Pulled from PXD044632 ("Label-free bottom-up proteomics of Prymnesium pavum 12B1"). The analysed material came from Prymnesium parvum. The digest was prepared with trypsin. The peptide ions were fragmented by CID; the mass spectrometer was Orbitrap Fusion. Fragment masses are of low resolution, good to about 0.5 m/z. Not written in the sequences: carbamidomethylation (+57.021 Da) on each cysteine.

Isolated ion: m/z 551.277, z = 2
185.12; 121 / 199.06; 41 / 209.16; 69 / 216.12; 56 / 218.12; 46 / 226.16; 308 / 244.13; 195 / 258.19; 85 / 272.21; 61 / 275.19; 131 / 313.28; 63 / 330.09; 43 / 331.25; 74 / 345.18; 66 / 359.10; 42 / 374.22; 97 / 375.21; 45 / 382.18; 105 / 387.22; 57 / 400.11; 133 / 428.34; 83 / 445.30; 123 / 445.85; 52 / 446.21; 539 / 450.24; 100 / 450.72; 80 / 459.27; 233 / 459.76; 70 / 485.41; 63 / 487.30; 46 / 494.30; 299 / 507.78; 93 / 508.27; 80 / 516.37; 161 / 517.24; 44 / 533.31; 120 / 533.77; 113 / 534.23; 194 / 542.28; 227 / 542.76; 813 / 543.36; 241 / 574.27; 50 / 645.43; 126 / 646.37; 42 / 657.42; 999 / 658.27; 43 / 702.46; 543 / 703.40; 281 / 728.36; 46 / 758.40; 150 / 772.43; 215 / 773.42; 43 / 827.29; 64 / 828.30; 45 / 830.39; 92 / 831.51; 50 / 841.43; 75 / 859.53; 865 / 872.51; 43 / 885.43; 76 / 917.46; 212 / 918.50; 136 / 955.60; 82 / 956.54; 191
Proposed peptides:
  SPSQGEAAVQK, very strong, 99%
Modifications: none
Elemental formula: C45H76N14O18
Monoisotopic mass: 1100.5462 Da
Bond coverage: 10 of 10
From protein: Protochlorophyllide reductase (AB1Y20_003779, A0AB34J667)
Protein positions: 58-68
Protein's organism: Prymnesium parvum
Assignments: 275.19 y2, 374.22 y3, 445.30 y4, 516.37 y5, 645.43 y6, 702.46 y7, 830.39 y8, 917.46 y9, 459.27 y9²⁺, 507.78 y10²⁺, 185.12 b2, 272.21 b3, 400.11 b4, 657.42 b7, 728.36 b8, 827.29 b9, 955.60 b10, 258.19 y2-NH3, 428.34 y4-NH3, 382.18 b4-H2O, 244.13 a3, 542.76 parent-H2O²⁺, 517.24 y5 13C, 646.37 y6 13C, 658.27 b7 13C, 703.40 y7 13C, 831.51 y8 13C, 918.50 y9 13C